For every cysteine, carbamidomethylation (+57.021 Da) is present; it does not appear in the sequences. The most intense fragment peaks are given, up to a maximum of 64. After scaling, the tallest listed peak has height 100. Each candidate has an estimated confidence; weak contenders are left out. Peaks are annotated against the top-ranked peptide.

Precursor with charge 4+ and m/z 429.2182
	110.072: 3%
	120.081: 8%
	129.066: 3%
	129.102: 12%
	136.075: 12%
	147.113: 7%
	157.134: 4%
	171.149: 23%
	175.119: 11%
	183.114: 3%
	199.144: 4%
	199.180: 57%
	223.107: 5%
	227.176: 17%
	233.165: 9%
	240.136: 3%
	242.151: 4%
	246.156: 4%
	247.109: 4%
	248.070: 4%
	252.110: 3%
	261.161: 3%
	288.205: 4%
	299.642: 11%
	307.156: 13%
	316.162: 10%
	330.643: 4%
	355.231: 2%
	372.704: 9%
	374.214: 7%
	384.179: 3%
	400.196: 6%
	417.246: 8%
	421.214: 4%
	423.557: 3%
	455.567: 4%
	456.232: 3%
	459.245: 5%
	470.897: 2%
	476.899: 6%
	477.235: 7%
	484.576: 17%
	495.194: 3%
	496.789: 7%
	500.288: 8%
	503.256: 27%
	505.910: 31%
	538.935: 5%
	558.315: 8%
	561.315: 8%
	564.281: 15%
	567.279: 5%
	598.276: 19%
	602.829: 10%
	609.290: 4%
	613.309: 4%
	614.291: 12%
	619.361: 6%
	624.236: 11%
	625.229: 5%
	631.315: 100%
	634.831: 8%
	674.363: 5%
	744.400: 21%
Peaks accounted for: y1 175.119 | y9(2+) 496.789 | y10(2+) 561.315 | y11(2+) 634.831 | y11(3+) 423.557 | y12(3+) 476.899 | y13(3+) 505.910 | y14(3+) 538.935 | b2 199.144 | y11-CH4SO(2+) 602.829 | a2 171.149 | imm. H 110.072 | y12(3+) isotope 477.235
Ranked matches: {"VVSCM[Oxidation]EHAVSAVRPR": "confident, 99%"}
PTMs: oxidation on M5 | Chemical formula: C70H120N24O22S2 | Monoisotopic mass: 1712.8450 Da | Precursor mass error: -0.8 ppm | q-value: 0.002 | Protein: Dehydrogenase/reductase 9 (DHRS9, A0A2U9AVC4) | Position in protein: 265-279 | Species: Scophthalmus maximus | Residues whose order the peaks leave open: H7-P14
Apparently also in the isolation window: NHENEVM[Oxidation]ELR, 3+, precursor 429.53. Ions: b2 252.110 | y2 288.205 | y3 417.246 | b4 495.194 | y4 564.281 | b5 624.236

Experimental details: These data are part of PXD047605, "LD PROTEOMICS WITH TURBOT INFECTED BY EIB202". The sample material stems from Scophthalmus maximus. Proteins were digested with trypsin. Measured on Q Exactive HF (HCD).